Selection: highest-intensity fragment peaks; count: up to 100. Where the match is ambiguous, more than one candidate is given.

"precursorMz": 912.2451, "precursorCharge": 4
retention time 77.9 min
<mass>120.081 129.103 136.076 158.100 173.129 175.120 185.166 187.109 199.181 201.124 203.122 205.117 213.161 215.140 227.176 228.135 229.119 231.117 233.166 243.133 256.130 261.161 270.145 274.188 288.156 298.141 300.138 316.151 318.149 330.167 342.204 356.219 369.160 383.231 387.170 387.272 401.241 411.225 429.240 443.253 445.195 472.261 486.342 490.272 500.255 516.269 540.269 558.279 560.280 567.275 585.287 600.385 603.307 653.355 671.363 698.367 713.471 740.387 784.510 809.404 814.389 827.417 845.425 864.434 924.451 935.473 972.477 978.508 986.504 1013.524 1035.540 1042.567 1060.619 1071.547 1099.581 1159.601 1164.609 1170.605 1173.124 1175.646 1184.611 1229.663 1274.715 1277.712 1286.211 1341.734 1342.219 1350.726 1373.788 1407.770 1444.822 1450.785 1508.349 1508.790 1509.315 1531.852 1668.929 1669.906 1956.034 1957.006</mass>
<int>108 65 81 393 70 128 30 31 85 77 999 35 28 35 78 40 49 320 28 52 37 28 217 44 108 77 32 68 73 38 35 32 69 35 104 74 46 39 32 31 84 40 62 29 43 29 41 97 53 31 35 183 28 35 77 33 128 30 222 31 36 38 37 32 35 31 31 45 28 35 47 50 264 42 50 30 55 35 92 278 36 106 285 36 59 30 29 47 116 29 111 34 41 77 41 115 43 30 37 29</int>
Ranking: {"MVSSIIDSLEILFNKGETHSAVVDFEALNVIVR": 0.90}
Error: +10.7 ppm; Backbone bonds with an ion: 24 of 32; Species: Homo sapiens; Observed mass: 3644.951 Da
Marked peaks: imm(F) 120.081; int(SI-CO) 173.129; y1 175.120; int(VI-CO) 185.166; int(VS) 187.109; int(II-CO) 199.181; int(SI) 201.124; a2 203.122; int(VI) 213.161; int(LE-CO) 215.140; int(II) 227.176; int(LN) 228.135; int(ID) 229.119; b2 231.117; int(LF-CO) 233.166; int(LE) 243.133; int(LF) 261.161; int(SSI-H2O) 270.145; y2 274.188; int(SSI) 288.156; int(IDS-H2O) 298.141; b3-H2O 300.138; int(IDS) 316.151; b3 318.149; int(SLE) 330.167; int(IID) 342.204; int(LEI) 356.219; b4-H2O 387.170; y3 387.272; int(SSII) 401.241; int(SLEI) 443.253; int(DSLE) 445.195; y4 486.342; b5-H2O 500.255; y5 600.385; y6 713.471; y7 784.510; y18++ 978.508; y19++ 1042.567; y9 1060.619; y20++ 1099.581; y21-NH3++ 1164.609; b11-H2O 1170.605; y21++ 1173.124; y10 1175.646; y22++ 1229.663; y11 1274.715; y23++ 1286.211; y24-H2O++ 1341.734; y24-NH3++ 1342.219; y24++ 1350.726; y12 1373.788; y13 1444.822; y26++ 1450.785; y14 1531.852; y15 1668.929; y18 1956.034

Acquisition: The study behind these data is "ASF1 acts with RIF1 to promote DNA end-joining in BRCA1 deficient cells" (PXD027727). Sampled organism(s): Homo sapiens. The sample: strain: HEK293T; material: cells; genotype: SFB tag knock-in at endogenous RIF1 N-terminus; treatment: bait: SFB-RIF1; extract: soluble fraction, tandem affinity purification. The protease here was trypsin. Spectra were acquired by HCD fragmentation; the instrument was Q Exactive HF.